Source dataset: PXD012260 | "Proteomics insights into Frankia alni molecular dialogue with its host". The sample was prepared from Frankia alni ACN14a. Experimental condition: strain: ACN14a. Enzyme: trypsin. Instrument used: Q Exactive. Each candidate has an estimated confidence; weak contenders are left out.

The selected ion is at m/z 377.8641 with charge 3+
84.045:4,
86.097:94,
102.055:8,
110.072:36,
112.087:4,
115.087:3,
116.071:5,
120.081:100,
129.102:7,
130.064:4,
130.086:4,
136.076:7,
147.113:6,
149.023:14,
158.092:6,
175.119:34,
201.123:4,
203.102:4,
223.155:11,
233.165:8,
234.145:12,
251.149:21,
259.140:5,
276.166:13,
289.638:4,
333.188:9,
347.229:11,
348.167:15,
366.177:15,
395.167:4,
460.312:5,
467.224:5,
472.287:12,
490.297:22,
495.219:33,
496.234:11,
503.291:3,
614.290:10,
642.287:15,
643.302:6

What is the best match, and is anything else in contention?
1. HLDEFLTTR - 99%

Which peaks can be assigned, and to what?
84.05,E-H2O immonium
86.10,L/I immonium
102.06,E immonium
110.07,H immonium
112.09,R-NH3 immonium
120.08,F immonium
158.09,y1-NH3
175.12,y1
203.10,internal-TT
223.16,a2
251.15,b2
259.14,y2-NH3
276.17,y2
348.17,b3-H2O
366.18,b3
467.22,a4
472.29,y4-H2O
490.30,y4
495.22,b4
614.29,a5
642.29,b5

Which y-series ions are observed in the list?
y1, y2 and y4.

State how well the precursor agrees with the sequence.
Theory gives m/z 377.8646; the error is then -1.4 ppm.

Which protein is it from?
Aminotransferase (FRAAL0507, Q0RTB9), residues 245 to 253.